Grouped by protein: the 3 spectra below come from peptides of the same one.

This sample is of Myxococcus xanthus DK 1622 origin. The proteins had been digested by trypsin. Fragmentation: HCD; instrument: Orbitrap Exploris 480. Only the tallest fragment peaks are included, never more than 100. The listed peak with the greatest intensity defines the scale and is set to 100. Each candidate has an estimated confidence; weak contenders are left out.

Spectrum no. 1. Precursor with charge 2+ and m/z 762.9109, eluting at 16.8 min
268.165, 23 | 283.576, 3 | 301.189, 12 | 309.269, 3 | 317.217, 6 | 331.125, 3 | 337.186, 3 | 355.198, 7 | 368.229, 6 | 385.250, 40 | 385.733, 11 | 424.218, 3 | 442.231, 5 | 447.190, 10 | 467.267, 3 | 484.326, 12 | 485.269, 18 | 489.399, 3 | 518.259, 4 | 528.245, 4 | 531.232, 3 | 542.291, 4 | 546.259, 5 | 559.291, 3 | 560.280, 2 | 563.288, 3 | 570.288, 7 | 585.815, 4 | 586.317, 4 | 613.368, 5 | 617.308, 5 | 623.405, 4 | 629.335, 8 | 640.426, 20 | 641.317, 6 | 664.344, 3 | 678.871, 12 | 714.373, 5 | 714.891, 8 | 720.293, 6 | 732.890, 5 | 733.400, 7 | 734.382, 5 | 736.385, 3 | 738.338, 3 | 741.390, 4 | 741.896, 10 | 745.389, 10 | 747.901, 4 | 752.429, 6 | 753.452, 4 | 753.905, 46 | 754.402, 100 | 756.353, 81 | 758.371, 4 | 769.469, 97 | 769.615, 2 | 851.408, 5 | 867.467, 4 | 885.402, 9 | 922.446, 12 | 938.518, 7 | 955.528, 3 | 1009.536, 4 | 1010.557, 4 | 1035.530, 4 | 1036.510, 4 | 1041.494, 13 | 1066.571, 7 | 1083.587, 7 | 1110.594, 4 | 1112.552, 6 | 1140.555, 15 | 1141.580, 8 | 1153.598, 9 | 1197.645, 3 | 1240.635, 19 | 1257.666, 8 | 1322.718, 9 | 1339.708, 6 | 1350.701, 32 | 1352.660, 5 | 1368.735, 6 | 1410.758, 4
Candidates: {"PAVSSGAADERVPLR": 0.99}
Fragment ions: 268.165: b3, 337.186: b4-H2O, 355.198: b4, 368.229: y3-NH3, 385.250: y3, 424.218: b5-H2O, 442.231: b5, 484.326: y4, 542.291: y10++, 570.288: b7, 585.815: y11++, 586.317: y11++ isotope, 623.405: y5-NH3, 629.335: y12++, 640.426: y5, 641.317: b8, 678.871: y13++, 714.373: y14++, 738.338: b9-H2O, 752.429: y6-NH3, 753.905: precursor-H2O++, 754.402: precursor-NH3++, 756.353: b9, 769.469: y6, 867.467: y7-NH3, 885.402: b10, 938.518: y8-NH3, 955.528: y8, 1009.536: y9-NH3, 1041.494: b11, 1066.571: y10-NH3, 1083.587: y10, 1140.555: b12, 1153.598: y11-NH3, 1240.635: y12-NH3, 1257.666: y12, 1339.708: y13-NH3, 1350.701: b14, 1410.758: y14-NH3

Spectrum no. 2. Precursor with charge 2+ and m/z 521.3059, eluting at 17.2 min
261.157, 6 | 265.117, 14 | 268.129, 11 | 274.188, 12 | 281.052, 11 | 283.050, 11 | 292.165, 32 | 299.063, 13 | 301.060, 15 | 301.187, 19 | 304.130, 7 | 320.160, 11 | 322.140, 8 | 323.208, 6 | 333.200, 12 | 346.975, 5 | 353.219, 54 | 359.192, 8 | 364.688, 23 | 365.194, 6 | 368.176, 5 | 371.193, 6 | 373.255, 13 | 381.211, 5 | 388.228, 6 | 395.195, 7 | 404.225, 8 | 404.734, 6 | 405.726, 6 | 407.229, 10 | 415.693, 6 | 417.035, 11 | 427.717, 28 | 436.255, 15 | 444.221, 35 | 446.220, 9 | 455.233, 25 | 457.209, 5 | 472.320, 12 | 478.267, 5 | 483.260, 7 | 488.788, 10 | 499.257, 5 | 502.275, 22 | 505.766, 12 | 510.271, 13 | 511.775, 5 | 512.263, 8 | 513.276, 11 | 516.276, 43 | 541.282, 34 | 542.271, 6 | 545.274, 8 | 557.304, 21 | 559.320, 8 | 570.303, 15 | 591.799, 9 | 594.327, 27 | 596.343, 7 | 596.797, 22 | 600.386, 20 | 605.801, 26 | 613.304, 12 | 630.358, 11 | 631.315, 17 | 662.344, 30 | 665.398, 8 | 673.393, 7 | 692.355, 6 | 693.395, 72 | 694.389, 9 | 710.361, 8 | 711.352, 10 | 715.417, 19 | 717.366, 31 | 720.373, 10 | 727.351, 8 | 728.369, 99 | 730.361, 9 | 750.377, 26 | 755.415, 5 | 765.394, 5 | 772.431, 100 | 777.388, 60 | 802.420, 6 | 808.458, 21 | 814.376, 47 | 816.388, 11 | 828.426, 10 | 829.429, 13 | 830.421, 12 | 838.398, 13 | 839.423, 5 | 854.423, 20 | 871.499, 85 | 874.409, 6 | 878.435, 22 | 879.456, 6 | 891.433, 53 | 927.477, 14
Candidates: {"AVVGDQVVVR": 0.99}
Fragment ions: 274.188: y2, 373.255: y3, 436.255: y8++, 472.320: y4, 600.386: y5, 715.417: y6, 755.415: y7-NH3, 772.431: y7, 871.499: y8

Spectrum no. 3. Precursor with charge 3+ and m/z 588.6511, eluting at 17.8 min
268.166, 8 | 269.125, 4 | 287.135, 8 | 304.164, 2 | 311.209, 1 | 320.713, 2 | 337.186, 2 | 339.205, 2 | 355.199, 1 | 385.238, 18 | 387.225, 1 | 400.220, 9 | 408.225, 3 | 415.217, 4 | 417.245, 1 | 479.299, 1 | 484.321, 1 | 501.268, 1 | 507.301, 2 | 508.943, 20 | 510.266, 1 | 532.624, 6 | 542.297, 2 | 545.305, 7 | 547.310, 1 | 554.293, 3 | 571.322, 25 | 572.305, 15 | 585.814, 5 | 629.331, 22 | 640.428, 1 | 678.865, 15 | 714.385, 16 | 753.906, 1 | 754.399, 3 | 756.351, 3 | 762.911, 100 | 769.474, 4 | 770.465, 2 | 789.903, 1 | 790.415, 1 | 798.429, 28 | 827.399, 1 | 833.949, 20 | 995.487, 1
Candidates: {"PAAPAVSSGAADERVPLR": 0.99}
Fragment ions: 268.166: int PAV, 287.135: int SGAA, 320.713: y5++, 337.186: b4, 339.205: int APAV, 355.199: int PAVS, 385.238: y6++, 408.225: b5, 484.321: y4, 508.943: y15+++, 532.624: y16+++, 542.297: y10++, 585.814: y11++, 629.331: y12++, 640.428: y5, 678.865: y13++, 714.385: y14++, 753.906: y15-H2O++, 754.399: y15-NH3++, 762.911: y15++, 769.474: y6, 798.429: y16++, 833.949: y17++, 995.487: b12

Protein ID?
Dihydrolipoamide acetyltransferase component of pyruvate dehydrogenase complex (MXAN_4217, Q1D4N1).

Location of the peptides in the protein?
PAAPAVSSGAADERVPLR (172-189), PAVSSGAADERVPLR (175-189), AVVGDQVVVR (366-375).

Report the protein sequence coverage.
In residues: 28 of 416, or 7%.